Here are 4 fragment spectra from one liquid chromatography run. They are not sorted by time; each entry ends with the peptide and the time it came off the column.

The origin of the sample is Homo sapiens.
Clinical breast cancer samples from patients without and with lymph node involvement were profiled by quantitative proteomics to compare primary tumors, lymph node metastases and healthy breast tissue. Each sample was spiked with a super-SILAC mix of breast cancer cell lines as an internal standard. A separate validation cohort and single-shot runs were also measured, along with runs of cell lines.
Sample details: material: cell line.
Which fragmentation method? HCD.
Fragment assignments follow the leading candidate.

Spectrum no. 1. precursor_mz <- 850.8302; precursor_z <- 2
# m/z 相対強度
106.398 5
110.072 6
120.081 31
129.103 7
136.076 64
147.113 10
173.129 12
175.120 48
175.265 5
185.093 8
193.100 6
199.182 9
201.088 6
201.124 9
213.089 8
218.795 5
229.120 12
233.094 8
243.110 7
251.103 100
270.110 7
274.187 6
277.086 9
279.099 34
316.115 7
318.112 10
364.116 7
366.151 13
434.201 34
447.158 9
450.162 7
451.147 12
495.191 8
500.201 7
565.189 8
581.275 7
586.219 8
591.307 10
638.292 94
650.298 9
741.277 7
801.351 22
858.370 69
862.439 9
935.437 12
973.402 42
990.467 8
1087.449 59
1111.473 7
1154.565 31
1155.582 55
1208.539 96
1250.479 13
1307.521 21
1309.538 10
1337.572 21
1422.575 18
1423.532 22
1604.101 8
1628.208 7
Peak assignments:
| m/z | ion |
|---|---|
| 175.120 | y(1) |
| 434.201 | y(4) |
| 581.275 | y(5) |
| 638.292 | y(6) |
| 801.351 | y(7) |
| 858.370 | y(8) |
| 973.402 | y(9) |
| 1087.449 | y(10) |
| 1307.521 | y(12) |
| 1422.575 | y(13) |
| 279.099 | b(2) |
| 451.147 | b(4) |
| 251.103 | a(2) |
| 450.162 | int(N(deam)GYN) |
| 120.081 | imm F |
| 136.076 | imm Y |
Putative IDs:
#1 DYN(deam)GYNDGYGFGSDR | 99%
Recorded at 99.5 min

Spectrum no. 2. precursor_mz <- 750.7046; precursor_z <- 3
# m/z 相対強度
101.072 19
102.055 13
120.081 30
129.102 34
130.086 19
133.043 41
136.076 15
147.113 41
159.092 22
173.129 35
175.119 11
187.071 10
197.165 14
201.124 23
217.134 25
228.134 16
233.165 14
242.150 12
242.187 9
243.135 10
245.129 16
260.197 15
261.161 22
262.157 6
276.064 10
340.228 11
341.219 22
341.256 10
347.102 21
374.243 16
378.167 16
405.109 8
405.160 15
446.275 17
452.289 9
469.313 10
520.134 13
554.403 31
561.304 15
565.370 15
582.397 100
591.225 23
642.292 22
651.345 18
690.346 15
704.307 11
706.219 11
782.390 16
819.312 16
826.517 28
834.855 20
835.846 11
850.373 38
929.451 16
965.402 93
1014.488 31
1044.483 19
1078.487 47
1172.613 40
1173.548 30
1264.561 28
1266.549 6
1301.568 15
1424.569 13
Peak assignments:
| m/z | ion |
|---|---|
| 147.113 | y(1) |
| 260.197 | y(2) |
| 446.275 | y(3) |
| 561.304 | y(4) |
| 690.346 | y(5) |
| 850.373 | y(6) |
| 965.402 | y(7) |
| 1078.487 | y(8) |
| 1264.561 | y(10) |
| 834.855 | y(13)^2 |
| 242.187 | b(2) |
| 341.256 | b(3) |
| 469.313 | b(4) |
| 582.397 | b(5) |
| 340.228 | b(6)^2 |
| 826.517 | b(7) |
| 1172.613 | b(10) |
| 129.102 | y(1)-H2O |
| 130.086 | y(1)-NH3 |
| 452.289 | b(4)-NH3 |
| 565.370 | b(5)-NH3 |
| 554.403 | a(5) |
| 187.071 | int(GE) |
| 217.134 | int(PF-CO) |
| 228.134 | int(VQ) |
| 242.150 | int(QI) |
| 243.135 | int(EI) |
| 245.129 | int(PF) |
| 276.064 | int(DC(cam)) |
| 341.219 | int(IVQ) |
| 347.102 | int(C(cam)GE) |
| 405.109 | int(DC(cam)E) |
| 405.160 | int(PFC(cam)) |
| 520.134 | int(DC(cam)ED) |
| 591.225 | int(PFC(cam)GE) |
| 704.307 | int(PFC(cam)GEI) |
| 101.072 | imm Q |
| 102.055 | imm E |
| 120.081 | imm F |
| 133.043 | imm C(cam) |
| 159.092 | imm W |
Putative IDs:
#1 KIVQIPFC(cam)GEIDC(cam)EDWIK | 99%
Recorded at 158.3 min

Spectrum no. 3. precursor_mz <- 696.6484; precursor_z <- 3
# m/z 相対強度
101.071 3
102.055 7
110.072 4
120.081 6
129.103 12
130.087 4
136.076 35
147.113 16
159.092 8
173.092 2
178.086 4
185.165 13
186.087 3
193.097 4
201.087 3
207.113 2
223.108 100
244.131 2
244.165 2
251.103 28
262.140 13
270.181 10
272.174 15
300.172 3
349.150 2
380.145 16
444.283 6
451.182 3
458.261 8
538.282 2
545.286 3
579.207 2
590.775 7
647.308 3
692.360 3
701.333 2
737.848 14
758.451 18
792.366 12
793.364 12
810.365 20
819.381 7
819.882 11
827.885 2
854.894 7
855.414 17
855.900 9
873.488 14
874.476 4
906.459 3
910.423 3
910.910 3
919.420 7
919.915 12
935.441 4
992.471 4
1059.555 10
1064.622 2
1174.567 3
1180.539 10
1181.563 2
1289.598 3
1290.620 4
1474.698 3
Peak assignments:
| m/z | ion |
|---|---|
| 147.113 | y(1) |
| 444.283 | y(4) |
| 758.451 | y(7) |
| 873.488 | y(8) |
| 1059.555 | y(9) |
| 1174.567 | y(10) |
| 1289.598 | y(11) |
| 1474.698 | y(13) |
| 737.848 | y(13)^2 |
| 819.381 | y(14)^2 |
| 854.894 | y(15)^2 |
| 919.420 | y(16)^2 |
| 251.103 | b(2) |
| 380.145 | b(3) |
| 451.182 | b(4) |
| 129.103 | y(1)-H2O |
| 130.087 | y(1)-NH3 |
| 810.365 | y(14)-H2O^2 |
| 910.423 | y(16)-H2O^2 |
| 910.910 | y(16)-NH3^2 |
| 223.108 | a(2) |
| 173.092 | int(EA-CO) |
| 186.087 | int(GQ) |
| 201.087 | int(EA) |
| 349.150 | int(YGQ) |
| 101.071 | imm Q |
| 102.055 | imm E |
| 136.076 | imm Y |
| 159.092 | imm W |
| 819.882 | y(14)^2+i |
| 919.915 | y(16)^2+i |
Putative IDs:
#1 SYEAYGQDDWN(deam)GTRPSLK | 99%
Recorded at 87.2 min

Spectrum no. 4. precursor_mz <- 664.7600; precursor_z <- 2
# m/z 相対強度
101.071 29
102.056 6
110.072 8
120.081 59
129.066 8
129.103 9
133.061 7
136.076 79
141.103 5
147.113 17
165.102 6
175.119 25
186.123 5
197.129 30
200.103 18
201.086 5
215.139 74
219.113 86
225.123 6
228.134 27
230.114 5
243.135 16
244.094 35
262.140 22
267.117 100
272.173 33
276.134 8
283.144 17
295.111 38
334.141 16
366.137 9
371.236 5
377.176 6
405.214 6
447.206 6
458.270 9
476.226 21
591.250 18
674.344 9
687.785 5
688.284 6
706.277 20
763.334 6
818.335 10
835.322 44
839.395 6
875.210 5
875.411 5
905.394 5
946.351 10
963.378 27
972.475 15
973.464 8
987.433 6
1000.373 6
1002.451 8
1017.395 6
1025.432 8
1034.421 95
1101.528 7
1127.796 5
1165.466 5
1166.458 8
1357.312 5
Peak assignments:
| m/z | ion |
|---|---|
| 175.119 | y(1) |
| 476.226 | y(3) |
| 591.250 | y(4) |
| 706.277 | y(5) |
| 835.322 | y(6) |
| 963.378 | y(7) |
| 1034.421 | y(8) |
| 1165.466 | y(9) |
| 295.111 | b(2) |
| 946.351 | y(7)-NH3 |
| 1017.395 | y(8)-NH3 |
| 267.117 | a(2) |
| 101.071 | imm Q |
| 102.056 | imm E |
| 136.076 | imm Y |
Putative IDs:
#1 YMAQEDDWDR | 90%
Recorded at 65.4 min